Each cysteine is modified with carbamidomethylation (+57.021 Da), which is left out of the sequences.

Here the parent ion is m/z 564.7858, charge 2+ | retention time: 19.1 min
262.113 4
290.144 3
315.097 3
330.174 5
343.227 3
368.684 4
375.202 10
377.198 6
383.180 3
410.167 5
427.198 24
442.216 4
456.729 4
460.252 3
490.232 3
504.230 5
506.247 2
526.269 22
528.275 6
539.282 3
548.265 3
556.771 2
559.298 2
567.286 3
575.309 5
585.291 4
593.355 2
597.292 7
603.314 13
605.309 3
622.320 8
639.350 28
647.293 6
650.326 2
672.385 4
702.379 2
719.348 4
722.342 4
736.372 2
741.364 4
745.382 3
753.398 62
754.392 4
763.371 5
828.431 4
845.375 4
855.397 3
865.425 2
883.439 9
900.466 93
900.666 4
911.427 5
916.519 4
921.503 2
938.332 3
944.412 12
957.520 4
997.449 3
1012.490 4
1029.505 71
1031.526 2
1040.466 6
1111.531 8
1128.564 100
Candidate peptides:
#1 VEFNLVHDR (confidence 0.99)
Chemical formula: C50H77N15O15; Theoretical neutral mass: 1127.5724 Da; Bond coverage: 7 of 8; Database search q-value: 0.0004; Organism: Periconia digitata
Matched peaks:
- 290.144: y2
- 368.684: y6-17(2+)
- 375.202: int(FNL)
- 377.198: y6(2+)
- 427.198: y3
- 442.216: y7-17(2+)
- 490.232: b4
- 506.247: y8-18(2+)
- 526.269: y4
- 585.291: b5-18
- 603.314: b5
- 622.320: y5-17
- 639.350: y5
- 702.379: b6
- 736.372: y6-17
- 753.398: y6
- 883.439: y7-17
- 900.466: y7
- 1012.490: y8-17
- 1029.505: y8

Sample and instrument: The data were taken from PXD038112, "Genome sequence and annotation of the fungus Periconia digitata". Sampled organism(s): Periconia digitata. Recorded for this sample: strain: Y3 (CNCM I-4278); material: mycelium. Digestion: trypsin. Instrument of acquisition: timsTOF Pro.